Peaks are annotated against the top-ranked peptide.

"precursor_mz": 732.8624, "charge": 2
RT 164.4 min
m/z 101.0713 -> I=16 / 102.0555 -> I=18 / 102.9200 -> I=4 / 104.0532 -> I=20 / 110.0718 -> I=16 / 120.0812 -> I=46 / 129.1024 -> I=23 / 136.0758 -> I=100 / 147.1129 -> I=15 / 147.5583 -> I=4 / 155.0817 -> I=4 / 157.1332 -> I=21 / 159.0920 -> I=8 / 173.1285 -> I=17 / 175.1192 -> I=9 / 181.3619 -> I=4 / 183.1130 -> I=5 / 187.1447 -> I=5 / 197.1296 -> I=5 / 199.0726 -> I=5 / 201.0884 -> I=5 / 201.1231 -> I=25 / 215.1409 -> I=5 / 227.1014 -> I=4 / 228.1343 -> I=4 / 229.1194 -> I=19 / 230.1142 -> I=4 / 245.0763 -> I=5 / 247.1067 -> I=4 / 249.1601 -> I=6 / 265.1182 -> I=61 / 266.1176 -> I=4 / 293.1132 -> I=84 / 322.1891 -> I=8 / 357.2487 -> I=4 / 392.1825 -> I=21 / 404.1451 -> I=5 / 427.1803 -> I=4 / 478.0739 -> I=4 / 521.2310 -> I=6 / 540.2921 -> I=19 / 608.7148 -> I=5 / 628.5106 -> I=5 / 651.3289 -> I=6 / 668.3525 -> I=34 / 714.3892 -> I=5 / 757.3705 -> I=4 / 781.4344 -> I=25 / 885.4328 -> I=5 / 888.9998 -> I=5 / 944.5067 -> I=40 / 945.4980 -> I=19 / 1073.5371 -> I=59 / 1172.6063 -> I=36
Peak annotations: 175.1192 y1 +R | 322.1891 y2 +F | 540.2921 y4 +FA | 668.3525 y5 +Q | 781.4344 y6 +L | 944.5067 y7 +Y | 1073.5371 y8 +E | 1172.6063 y9 +V | 651.3289 y10(2+) +E | 293.1132 b2 +YE | 392.1825 b3 +V | 521.2310 b4 +E | 265.1182 a2 | 201.1231 internal EV-28 | 229.1194 internal EV | 101.0713 immonium Q | 102.0555 immonium E | 120.0812 immonium F | 136.0758 immonium Y
Top candidate: YEVEYLQFAFR
Probability correct: 99%
Modified residues: none | Elemental formula: C71H97N15O19 | Precursor error: +1.2 ppm | Explained intensity: 71% | Organism: Homo sapiens | Observed mass: 1463.710 Da

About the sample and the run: The sample analysed here came from Homo sapiens. Experimental condition: material: cell line. The protease used was trypsin. Frag. method: HCD.